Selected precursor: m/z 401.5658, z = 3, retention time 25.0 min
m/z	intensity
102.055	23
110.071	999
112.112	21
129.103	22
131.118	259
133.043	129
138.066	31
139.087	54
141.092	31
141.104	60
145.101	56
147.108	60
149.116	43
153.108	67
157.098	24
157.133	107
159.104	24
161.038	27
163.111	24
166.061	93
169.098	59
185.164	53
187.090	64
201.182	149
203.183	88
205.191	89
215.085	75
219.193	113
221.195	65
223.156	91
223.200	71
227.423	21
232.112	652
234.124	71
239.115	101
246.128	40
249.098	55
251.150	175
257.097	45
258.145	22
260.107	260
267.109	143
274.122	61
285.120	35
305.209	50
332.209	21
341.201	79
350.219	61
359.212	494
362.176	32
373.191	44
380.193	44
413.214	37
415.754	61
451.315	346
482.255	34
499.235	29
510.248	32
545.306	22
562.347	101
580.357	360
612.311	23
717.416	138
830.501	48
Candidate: LC(cam)VLHEK(itraq8) (prob. 0.99)
Mods: carbamidomethylation on C2 and an iTRAQ 8-plex tag on K7
Theoretical neutral mass: 1201.6796 Da
Mass error: -3.3 ppm
Explained intensity: 45%
Residues whose order the peaks leave open: none
Fragment matches: 102.06 is E immonium, 110.07 is H immonium, 133.04 is C(cam) immonium, 246.13 is a2, 274.12 is b2, 305.21 is cleaved tag, 350.22 is internal VLH, 359.21 is y3^2, 373.19 is b3, 380.19 is internal LHE, 415.75 is y4^2, 451.32 is y1, 510.25 is internal C(cam)VLH, 545.31 is y6^2, 562.35 is y2-18, 580.36 is y2, 717.42 is y3, 830.50 is y4

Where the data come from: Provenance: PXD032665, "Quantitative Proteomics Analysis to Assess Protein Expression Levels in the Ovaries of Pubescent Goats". The sample analysed here came from Capra hircus. Recorded for this sample: strain: Anhui white goat; material: ovary; itraq mix: prepubertal and pubertal ovaries. enzyme=trypsin. These spectra were measured on Q Exactive HF.